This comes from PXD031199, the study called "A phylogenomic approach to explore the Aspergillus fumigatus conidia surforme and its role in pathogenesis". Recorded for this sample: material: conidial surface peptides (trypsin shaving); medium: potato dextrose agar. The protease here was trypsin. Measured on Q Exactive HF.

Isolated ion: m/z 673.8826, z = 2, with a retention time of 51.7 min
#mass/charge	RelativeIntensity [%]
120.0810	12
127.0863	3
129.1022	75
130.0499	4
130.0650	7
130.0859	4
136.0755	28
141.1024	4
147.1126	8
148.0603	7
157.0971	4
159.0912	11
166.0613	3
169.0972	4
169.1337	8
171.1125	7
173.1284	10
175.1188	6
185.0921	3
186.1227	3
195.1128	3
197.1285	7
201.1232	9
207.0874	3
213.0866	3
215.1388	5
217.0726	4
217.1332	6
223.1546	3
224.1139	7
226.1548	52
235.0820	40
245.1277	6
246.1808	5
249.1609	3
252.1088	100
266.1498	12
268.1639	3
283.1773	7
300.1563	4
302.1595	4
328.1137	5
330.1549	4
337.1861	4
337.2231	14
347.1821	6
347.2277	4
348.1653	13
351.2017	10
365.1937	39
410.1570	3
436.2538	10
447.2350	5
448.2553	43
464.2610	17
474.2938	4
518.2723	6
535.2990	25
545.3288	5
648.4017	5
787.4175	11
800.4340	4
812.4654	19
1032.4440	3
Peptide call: NHIVAPPAVPKGF
How sure: 0.99
Modifications: none
Calculated mass: 1345.7507 Da
Measured neutral mass: 1345.751 Da
Peptide ends: one end was not made by the enzyme
Residues whose order the peaks leave open: N1-H2, P6-A8, K11-F13
Assignments:
ion	m/z
y3 +KGF	351.20
y4 +P	448.26
y8	812.47
b2 +NH	252.11
b3 +I	365.19
b4 +V	464.26
b5 +A	535.30
b8 +PPA	800.43
b2-17	235.08
b3-18	347.18
b3-17	348.17
b4-17	447.24
b5-17	518.27
a2	224.11
internal AP-28	141.10
internal AP	169.10
internal VP-28	169.13
internal VA	171.11
internal KG	186.12
internal PP	195.11
internal VP	197.13
internal PK	226.15
internal APP	266.15
internal VAP	268.16
internal PKG	283.18
internal APPA	337.19
immonium F	120.08